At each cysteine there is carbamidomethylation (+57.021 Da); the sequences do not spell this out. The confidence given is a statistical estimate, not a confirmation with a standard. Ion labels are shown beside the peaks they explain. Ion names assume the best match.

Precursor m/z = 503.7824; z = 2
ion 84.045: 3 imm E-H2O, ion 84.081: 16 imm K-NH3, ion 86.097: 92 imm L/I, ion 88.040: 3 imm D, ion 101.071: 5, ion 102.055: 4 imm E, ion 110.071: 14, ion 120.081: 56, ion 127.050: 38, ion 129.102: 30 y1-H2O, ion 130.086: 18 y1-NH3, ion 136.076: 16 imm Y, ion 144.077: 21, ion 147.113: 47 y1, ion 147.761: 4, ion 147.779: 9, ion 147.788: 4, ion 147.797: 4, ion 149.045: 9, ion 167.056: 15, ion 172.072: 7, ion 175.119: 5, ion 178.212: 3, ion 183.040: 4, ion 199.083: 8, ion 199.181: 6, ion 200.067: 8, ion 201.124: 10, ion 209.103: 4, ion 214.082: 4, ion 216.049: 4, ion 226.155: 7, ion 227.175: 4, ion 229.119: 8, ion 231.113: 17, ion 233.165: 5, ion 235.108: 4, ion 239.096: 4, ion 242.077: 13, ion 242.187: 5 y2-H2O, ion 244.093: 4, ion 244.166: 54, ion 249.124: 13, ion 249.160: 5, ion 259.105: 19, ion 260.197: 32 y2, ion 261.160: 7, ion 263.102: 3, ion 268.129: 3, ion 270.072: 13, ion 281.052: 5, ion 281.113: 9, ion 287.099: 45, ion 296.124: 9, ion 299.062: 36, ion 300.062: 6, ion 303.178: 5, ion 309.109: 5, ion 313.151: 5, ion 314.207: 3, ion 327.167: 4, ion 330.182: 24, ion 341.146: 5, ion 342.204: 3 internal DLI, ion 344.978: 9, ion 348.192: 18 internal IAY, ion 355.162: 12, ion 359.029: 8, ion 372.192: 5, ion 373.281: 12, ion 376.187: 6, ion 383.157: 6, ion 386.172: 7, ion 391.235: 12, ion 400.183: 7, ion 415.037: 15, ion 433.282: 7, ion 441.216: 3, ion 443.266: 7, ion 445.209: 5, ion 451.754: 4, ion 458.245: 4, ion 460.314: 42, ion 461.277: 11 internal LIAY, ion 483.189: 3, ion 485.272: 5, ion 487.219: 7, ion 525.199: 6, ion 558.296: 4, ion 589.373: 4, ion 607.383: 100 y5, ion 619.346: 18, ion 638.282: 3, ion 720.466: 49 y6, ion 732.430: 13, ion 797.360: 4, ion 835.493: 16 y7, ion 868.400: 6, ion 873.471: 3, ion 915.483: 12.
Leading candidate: [+42.0106]-EDLIAYLK
Match confidence: 90%
PTMs: acetylation on the N-terminus; Elemental formula: C47H75N9O15; Theoretical neutral mass: 1005.5383 Da; Cleavages seen: 5 of 7

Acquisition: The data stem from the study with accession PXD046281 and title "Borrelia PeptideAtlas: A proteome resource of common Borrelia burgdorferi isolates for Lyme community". This one is from Borreliella burgdorferi. Conditions of this sample: run type: fraction series; strain: B31-5A4; extract: total proteome, high pH reversed-phase fractionation; fraction: fraction 6.